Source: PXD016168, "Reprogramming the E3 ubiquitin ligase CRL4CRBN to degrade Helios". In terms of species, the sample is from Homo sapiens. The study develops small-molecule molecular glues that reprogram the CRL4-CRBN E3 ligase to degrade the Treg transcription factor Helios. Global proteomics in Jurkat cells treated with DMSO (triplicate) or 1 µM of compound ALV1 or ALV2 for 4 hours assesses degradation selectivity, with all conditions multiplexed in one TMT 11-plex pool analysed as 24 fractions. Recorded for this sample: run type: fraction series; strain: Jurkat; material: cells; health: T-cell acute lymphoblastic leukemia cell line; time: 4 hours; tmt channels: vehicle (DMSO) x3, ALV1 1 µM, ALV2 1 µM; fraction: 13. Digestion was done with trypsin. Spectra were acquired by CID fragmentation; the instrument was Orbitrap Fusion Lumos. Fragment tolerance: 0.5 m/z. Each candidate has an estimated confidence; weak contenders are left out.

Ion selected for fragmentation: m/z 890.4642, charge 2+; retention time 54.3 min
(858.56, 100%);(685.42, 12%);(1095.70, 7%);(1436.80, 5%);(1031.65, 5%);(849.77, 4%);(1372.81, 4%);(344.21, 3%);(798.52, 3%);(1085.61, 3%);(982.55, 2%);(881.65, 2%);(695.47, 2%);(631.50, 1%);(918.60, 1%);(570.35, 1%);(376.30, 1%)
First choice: [TMT6plex]-NPEDLSAETM[Oxidation]AK[TMT6plex]
Chance of being right: 0.99
Mods: a TMT 6/10/11-plex tag on the N-terminus, oxidation on M10 and a TMT 6/10/11-plex tag on K12
Chemical formula: C69[13C]8H128N16[15N]2O27S
Calculated mass: 1778.9126 Da
Precursor error: +0.7 ppm
Assigned peaks:
mz,ion
344.21,b1
376.30,y1
570.35,b3
685.42,b4
695.47,y4
798.52,b5
982.55,y7
1085.61,b8
1095.70,y8
1436.80,y11